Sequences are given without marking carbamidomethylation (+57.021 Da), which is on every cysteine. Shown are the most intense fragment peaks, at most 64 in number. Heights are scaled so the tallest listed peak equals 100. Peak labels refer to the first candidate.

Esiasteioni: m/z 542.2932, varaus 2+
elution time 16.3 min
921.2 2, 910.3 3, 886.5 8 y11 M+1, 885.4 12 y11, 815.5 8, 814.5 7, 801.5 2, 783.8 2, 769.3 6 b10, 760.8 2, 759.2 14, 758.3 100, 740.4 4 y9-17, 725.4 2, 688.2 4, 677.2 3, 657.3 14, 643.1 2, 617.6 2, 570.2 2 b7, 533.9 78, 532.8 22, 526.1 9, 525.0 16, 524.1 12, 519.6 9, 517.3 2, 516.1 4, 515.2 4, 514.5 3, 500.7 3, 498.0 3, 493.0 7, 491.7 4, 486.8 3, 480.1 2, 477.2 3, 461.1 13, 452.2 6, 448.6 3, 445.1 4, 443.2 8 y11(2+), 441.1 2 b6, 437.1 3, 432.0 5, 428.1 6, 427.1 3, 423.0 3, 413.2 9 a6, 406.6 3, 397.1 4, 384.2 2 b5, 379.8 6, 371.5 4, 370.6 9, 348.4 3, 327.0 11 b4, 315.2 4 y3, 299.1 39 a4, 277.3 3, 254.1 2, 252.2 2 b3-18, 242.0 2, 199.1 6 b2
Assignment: VVAGGGEGAAPAK
Certainty: 0.99
Alternative assignments: nothing close
Mods: none
Chemical formula: C46H78N14O16
Error: -0.2 ppm
Order taken from the database: A3-G4, G8-A10, P11-K13

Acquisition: Cleavage enzyme: trypsin. Ions fragmented via CID. Fragments were measured at unit resolution, so match them within 0.5 m/z.